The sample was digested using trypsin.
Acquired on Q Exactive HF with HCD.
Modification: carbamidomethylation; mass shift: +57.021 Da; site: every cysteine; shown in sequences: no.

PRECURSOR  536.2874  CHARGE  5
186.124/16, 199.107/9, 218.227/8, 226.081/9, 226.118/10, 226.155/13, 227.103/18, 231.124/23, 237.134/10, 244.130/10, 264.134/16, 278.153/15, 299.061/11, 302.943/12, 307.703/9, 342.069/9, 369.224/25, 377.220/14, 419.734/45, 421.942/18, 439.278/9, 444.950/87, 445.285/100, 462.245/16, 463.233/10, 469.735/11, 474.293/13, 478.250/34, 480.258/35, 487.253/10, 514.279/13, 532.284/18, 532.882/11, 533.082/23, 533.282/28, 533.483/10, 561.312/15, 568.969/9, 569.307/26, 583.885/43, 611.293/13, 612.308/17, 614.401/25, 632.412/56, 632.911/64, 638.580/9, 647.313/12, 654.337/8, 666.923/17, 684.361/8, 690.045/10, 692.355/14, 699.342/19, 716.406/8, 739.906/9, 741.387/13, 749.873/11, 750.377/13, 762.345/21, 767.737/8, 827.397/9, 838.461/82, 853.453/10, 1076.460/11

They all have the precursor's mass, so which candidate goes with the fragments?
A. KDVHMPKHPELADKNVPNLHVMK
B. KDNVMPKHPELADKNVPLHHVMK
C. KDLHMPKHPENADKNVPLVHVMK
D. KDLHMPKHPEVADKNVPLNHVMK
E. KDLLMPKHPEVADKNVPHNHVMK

The answer is A.

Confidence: almost certain
Identified fragments:
226.118 b2-H2O+
227.103 b2-NH3+
244.130 b2+
278.153 y2+
377.220 y3+
419.734 y7++
462.245 b4-H2O+
463.233 b4-NH3+
478.250 b8-H2O++
480.258 b4+
487.253 b8++
514.279 y4+
532.882 parent-NH3^5
533.082 parent-NH3^5 isotope
533.282 parent-NH3^5 2nd isotope
533.483 parent-NH3^5 3rd isotope
561.312 internal PNLHV
568.969 y15+++
611.293 b5+
684.361 b18+++
692.355 b12++
739.906 y13++
749.873 b13++
750.377 b13++ isotope
767.737 b20+++
838.461 y7+
Likely co-fragmented peptide: ARPATDSFDDYPPR/3 at m/z 536.59, with y3+ 369.224, y4+ 532.284, b6+ 612.308, y5+ 647.313, b7+ 699.342, b10+ 1076.460